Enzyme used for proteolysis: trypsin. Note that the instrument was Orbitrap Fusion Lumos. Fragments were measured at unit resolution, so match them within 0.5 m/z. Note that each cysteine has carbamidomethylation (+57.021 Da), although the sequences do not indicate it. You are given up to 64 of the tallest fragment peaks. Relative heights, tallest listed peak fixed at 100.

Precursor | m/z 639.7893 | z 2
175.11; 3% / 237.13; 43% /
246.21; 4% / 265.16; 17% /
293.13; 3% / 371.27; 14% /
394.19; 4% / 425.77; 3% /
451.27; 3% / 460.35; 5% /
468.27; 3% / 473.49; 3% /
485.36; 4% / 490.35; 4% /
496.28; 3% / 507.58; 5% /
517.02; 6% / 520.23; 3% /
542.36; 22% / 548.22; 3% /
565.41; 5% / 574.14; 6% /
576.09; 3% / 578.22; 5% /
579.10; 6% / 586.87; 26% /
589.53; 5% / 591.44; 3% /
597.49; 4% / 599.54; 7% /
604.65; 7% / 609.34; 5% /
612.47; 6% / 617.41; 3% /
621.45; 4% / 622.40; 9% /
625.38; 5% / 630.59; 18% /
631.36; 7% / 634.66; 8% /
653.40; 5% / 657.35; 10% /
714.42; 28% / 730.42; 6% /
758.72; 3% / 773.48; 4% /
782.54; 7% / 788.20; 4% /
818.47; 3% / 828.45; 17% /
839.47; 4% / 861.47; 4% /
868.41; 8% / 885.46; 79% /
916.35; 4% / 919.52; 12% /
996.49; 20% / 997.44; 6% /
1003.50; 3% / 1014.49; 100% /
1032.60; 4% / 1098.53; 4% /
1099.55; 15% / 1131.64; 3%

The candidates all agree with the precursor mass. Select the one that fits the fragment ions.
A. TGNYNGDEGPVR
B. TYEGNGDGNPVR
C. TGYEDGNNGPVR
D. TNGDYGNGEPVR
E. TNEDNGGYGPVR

The answer is TYEGNGDGNPVR, option B. Ion types: b and y; matched: 3 for A, 16 for B, 6 for C, 3 for D and 7 for E.

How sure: 99%
Ion assignments: y1 (175.11), a2 (237.13), b2 (265.16), y3 (371.27), b3 (394.19), b4 (451.27), y4-NH3 (468.27), y4 (485.36), y5 (542.36), b5-NH3 (548.22), b5 (565.41), b6 (622.40), precursor-H2O++ (630.59), y6 (657.35), y7 (714.42), y8 (828.45), y9-NH3 (868.41), y9 (885.46), y10-H2O (996.49), y10 (1014.49)